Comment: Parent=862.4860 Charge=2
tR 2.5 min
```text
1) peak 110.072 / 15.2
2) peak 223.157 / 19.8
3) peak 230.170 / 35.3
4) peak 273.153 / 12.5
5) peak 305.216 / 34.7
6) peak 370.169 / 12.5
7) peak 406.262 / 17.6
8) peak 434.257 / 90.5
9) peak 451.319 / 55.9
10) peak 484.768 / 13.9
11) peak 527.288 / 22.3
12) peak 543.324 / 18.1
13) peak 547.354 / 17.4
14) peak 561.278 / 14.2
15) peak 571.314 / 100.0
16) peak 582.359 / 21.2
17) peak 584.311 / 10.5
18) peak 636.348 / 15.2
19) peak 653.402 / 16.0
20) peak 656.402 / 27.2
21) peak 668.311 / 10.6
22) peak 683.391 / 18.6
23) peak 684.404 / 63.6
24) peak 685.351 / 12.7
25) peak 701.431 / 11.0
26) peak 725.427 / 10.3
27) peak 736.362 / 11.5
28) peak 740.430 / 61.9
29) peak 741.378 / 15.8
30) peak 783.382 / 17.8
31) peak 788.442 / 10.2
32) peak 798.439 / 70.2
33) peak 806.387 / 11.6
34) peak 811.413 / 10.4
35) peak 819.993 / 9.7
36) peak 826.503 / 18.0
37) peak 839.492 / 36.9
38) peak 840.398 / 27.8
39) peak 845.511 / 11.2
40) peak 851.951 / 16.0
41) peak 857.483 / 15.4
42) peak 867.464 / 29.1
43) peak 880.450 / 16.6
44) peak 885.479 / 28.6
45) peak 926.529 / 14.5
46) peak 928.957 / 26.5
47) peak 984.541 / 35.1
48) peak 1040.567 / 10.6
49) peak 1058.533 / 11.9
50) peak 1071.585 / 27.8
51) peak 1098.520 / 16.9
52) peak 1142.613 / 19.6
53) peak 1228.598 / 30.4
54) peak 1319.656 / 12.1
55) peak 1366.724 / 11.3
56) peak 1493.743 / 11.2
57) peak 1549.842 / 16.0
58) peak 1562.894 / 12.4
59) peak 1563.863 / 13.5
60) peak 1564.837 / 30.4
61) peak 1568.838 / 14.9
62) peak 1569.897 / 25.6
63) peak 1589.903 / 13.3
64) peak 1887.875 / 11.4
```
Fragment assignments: y1 = 451.319 | y2 = 582.359 | y3 = 653.402 | y4 = 740.430 | y5 = 839.492 | y6 = 926.529 | y7 = 1040.567 | b1 = 434.257 | b2 = 571.314 | b3 = 684.404 | b4 = 798.439 | b5 = 885.479 | b6 = 984.541 | b7 = 1071.585 | b8 = 1142.613 | b5-H2O = 867.464 | b7-H2O++ = 527.288 | a1 = 406.262 | a2 = 543.324 | a3 = 656.402 | a5 = 857.483 | imm H = 110.072 | cleaved tag = 305.216
ID: (+304.21)-EHINSVSAMK(+304.21) (confidence 0.99)
Formula: C62[13C]14H128N16[15N]4O22S
Precursor error: -0.5 ppm
Backbone bonds with an ion: 9 of 9
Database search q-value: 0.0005
Source protein: Cytoplasmic dynein 1 heavy chain 1 (DYNC1H1, Q14204)
Organism: Homo sapiens
Precursor neutral mass: 1722.957 Da
Residues whose order the peaks leave open: none

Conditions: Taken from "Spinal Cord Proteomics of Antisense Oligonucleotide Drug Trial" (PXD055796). The sample material stems from Homo sapiens. Conditions of this sample: run type: fraction series; material: spinal cord tissue; extract: high-pH reversed-phase peptide fraction; fraction: 87. Digestion of the proteins employed trypsin. Instrument = Orbitrap Astral; fragmentation = HCD.